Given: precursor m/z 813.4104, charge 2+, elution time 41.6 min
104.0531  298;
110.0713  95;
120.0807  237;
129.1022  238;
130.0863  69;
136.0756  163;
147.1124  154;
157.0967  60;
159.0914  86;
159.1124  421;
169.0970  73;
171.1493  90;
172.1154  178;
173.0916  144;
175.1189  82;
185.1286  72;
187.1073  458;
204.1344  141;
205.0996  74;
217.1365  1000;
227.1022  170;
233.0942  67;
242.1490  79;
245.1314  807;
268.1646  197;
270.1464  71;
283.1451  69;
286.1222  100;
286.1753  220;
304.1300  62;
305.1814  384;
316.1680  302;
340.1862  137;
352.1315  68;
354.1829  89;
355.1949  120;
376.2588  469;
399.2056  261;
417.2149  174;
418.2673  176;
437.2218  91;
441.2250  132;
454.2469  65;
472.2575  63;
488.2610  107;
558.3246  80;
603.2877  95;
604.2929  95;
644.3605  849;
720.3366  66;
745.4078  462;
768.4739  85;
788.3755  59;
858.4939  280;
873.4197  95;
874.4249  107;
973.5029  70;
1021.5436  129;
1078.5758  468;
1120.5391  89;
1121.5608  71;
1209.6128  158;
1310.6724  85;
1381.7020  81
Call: MLATMGYITPEITGK
Match confidence: 0.55
Alternatives: MLATMGYITPELTGK (confidence 0.35)
Interpreted peaks (top candidate):
  104.0531 imm(M)
  129.1022 y1-H2O
  130.0863 y1-NH3
  136.0756 imm(Y)
  147.1124 y1
  173.0916 internal AT
  185.1286 internal LA
  187.1073 y2-NH3
  204.1344 y2
  205.0996 internal TM-CO
  217.1365 a2
  227.1022 internal PE
  233.0942 internal TM
  245.1314 b2
  268.1646 internal LAT-H2O
  286.1222 internal ATM-H2O
  286.1753 internal LAT
  304.1300 internal ATM
  305.1814 y3
  316.1680 b3
  340.1862 internal PEI
  352.1315 internal MGY
  399.2056 b4-H2O
  417.2149 b4
  418.2673 y4
  644.3605 y6
  745.4078 y7
  858.4939 y8
  1078.5758 y10
  1209.6128 y11
  1310.6724 y12
  1381.7020 y13

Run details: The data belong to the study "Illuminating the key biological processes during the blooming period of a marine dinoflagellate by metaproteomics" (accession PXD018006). The sample material stems from Prorocentrum donghaiense. The sample was digested using trypsin. Acquisition details: instrument Q Exactive HF, fragmentation HCD.